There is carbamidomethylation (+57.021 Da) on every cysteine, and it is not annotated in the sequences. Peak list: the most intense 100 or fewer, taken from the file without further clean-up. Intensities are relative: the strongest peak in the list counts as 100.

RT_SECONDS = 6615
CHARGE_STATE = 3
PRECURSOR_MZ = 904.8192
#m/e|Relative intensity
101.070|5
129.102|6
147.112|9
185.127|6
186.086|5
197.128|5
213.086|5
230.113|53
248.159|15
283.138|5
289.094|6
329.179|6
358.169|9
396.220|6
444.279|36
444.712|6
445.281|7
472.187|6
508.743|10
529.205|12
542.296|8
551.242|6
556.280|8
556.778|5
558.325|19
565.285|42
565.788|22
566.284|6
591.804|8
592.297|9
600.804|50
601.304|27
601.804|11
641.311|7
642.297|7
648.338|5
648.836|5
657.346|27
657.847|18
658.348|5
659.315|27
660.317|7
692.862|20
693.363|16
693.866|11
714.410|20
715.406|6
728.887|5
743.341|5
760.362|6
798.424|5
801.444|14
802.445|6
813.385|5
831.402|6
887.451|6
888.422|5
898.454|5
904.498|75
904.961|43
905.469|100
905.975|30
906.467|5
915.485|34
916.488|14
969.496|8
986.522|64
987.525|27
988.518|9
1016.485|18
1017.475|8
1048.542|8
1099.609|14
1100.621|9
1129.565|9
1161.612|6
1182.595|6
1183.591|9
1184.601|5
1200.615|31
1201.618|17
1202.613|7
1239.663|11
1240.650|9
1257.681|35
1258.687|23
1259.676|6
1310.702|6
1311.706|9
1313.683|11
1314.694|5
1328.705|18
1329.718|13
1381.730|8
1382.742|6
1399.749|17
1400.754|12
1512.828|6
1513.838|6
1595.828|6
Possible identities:
1. QCSLGITAGQLAIAAGTIANSGVNPVTK	confident, 99%
Modifications: only the fixed ones; Molecular formula: C115H198N34O39S; Theoretical neutral mass: 2711.4276 Da; Precursor error: +3.0 ppm; Intensity explained: 54%; Bonds covered: 20 of 27; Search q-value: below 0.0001; Organism: Bacteroides intestinalis; Measured neutral mass: 2711.436 Da; Order taken from the database: Q1-C2, S3-I6, G16-T17, G22-V23, P25-V26
Peak identities:
y10 986.522
int(TAG) 230.113
y4 444.279
y13 1257.681
y9 915.485
b12 1200.615
b6 659.315
y10 iso1 987.525
y13 iso1 1258.687
y7 714.410
y5 558.325
b10 1016.485
y14 1328.705
b12 iso1 1201.618
y15 1399.749
y2 248.159
y11 1099.609
y8 801.444
y9 iso1 916.488
y14 iso1 1329.718
y15 iso1 1400.754
b5-17 529.205
b13 1313.683
y13-18 1239.663
y11 iso1 1100.621
int(TAGQ) 358.169
b12-18 iso1 1183.591
y13-17 1240.650
b11 1129.565
y1 147.112
y15-18 1381.730
y10-17 969.496
b6-18 641.311
b6-17 642.297
y4 iso1 445.281
b6 iso1 660.317
b12 iso2 1202.613
int(LA) 185.127
y1-18 129.102
y16 1512.828
b12-18 1182.595
b7 760.362
y15-18 iso1 1382.742
y8 iso1 802.445
y16 iso1 1513.838
b17-18 1595.828
b2 289.094
y14-18 1310.702
b4-17 472.187
b8 831.402
b7-17 743.341
int(GQ) 186.086
y9-17 898.454
b8-18 813.385
b12-18 iso2 1184.601
b13 iso1 1314.694
b9 888.422
a1 101.070
int(PV) 197.128

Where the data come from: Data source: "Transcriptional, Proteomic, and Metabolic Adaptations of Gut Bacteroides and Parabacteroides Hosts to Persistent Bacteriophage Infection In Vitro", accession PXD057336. Peptides were produced with trypsin as the protease. Instrument used: Orbitrap Exploris 480. Fragmentation used: HCD.